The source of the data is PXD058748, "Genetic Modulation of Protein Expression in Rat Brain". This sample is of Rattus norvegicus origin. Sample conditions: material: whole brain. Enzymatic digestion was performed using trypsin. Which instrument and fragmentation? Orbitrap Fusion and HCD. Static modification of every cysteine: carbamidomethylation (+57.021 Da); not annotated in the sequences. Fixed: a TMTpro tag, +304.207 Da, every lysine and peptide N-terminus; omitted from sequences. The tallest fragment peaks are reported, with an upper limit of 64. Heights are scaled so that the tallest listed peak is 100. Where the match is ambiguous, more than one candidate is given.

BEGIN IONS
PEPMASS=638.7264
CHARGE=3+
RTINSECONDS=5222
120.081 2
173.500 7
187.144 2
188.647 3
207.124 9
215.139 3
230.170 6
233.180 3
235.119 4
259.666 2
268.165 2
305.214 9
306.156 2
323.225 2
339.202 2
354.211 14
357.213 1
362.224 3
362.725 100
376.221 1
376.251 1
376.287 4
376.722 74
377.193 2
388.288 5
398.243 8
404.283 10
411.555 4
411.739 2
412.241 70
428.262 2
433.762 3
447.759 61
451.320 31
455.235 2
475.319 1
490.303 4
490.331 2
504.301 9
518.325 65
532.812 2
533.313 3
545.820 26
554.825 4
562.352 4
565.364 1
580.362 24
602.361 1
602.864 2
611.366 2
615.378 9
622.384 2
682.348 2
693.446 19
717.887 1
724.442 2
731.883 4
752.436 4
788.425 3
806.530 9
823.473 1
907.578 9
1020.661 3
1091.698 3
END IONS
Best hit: VNPHAALTLLEK (0.99)
Share of listed intensity explained: 71%; Taxon: Rattus norvegicus
Fragment matches: 451.320 is y1+; 580.362 is y2+; 693.446 is y3+; 806.530 is y4+; 907.578 is y5+; 1020.661 is y6+; 1091.698 is y7+; 404.283 is b1+; 518.325 is b2+; 615.378 is b3+; 752.436 is b4+; 376.722 is b4++; 823.473 is b5+; 412.241 is b5++; 447.759 is b6++; 504.301 is b7++; 554.825 is b8++; 611.366 is b9++; 562.352 is y2-H2O+; 545.820 is b8-H2O++; 602.361 is b9-H2O++; 376.287 is a1+; 490.331 is a2+; 724.442 is a4+; 187.144 is LT-CO internal; 207.124 is PH-CO internal; 215.139 is LT internal; 235.119 is PH internal; 306.156 is PHA internal; 357.213 is AALT internal; 377.193 is PHAA internal; 305.214 is intact tag; 602.864 is b9-H2O++ isotope